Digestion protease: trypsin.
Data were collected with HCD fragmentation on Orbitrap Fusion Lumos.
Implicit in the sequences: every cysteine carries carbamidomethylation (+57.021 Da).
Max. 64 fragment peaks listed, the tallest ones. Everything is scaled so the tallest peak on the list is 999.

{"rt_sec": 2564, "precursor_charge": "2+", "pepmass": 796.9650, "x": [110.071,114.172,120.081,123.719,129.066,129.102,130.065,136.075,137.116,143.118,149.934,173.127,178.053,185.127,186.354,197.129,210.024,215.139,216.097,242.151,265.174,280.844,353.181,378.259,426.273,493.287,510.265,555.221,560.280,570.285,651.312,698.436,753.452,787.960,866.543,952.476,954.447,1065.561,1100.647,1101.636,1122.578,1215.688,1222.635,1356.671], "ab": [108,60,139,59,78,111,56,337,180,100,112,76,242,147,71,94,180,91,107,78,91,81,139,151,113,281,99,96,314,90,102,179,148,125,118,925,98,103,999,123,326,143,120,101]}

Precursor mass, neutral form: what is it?
The m/z less the proton mass (1.00728), all multiplied by 2, is 1591.915 Da.

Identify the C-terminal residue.
Arginine [R].

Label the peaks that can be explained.
185.13 y1 +R[+10.0083], 426.27 y3 +QL, 753.45 y6 +VLD, 866.54 y7 +L, 1100.65 y9 +PH, 1215.69 y10 +D, 129.07 b2 +AG, 265.17 b3 +K[+8.0142], 378.26 b4 +L, 493.29 b5 +D, 787.96 precursor-H2O²⁺, 110.07 Imm-H

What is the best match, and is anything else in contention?
AGK[+8.0142]LDPHLVLDQLR[+10.0083] (prob. 0.99)

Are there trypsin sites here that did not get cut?
No.

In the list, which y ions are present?
y1, y3, y6, y7, y9 and y10.